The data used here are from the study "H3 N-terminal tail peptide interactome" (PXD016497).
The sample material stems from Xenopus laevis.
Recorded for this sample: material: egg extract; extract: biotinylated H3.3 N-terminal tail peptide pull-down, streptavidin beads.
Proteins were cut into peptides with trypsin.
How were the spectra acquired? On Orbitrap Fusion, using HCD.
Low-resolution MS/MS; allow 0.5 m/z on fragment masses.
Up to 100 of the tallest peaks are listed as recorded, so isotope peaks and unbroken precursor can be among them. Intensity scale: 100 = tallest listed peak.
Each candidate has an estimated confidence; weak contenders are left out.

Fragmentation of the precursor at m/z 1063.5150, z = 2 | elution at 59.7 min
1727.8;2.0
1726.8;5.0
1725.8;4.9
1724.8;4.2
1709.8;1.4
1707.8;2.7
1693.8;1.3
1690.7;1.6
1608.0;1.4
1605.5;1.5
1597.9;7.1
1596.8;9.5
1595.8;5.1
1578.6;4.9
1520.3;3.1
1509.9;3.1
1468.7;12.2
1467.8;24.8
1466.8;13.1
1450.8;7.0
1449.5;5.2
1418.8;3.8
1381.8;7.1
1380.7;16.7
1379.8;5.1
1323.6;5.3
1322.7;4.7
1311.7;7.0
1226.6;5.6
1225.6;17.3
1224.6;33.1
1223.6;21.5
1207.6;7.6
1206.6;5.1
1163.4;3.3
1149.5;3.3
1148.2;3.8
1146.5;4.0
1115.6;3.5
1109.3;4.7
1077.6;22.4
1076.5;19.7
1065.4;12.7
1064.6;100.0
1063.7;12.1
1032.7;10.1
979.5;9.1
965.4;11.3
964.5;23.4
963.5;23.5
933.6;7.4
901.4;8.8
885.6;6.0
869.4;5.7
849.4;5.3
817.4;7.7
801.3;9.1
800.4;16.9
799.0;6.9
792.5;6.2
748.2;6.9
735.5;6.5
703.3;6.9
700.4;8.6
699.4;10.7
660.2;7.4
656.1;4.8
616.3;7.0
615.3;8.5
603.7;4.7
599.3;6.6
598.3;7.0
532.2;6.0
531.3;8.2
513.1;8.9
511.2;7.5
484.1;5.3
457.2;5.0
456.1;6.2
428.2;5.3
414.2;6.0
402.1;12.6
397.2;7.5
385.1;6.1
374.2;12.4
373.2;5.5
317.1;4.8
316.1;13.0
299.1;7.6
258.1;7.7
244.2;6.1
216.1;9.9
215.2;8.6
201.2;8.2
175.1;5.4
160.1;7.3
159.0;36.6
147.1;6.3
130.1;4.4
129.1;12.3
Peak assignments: 129.1 [y1-H2O] | 147.1 [y1] | 159.0 [Imm-W] | 216.1 [b3] | 397.2 [y3] | 402.1 [b4] | 511.2 [y4] | 513.1 [b5-H2O] | 531.3 [b5] | 598.3 [y5] | 660.2 [b6] | 699.4 [y6] | 800.4 [y7] | 801.3 [y7 isotope] | 963.5 [y8] | 1076.5 [y9] | 1163.4 [b11] | 1206.6 [y10-NH3] | 1223.6 [y10] | 1322.7 [y11] | 1379.8 [y12] | 1466.8 [y13] | 1595.8 [y14] | 1707.8 [y15-NH3] | 1724.8 [y15] | 1725.8 [y15 isotope]
Top hit: SGAWEESGVFIYTTSNHIK
Estimated confidence: 0.99
Competing matches: nothing close
PTMs: none
Precursor error: +1.8 ppm
Explained intensity: 29%
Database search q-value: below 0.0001
Observed mass: 2125.015 Da
Residues whose order the peaks leave open: S1-A3, H17-I18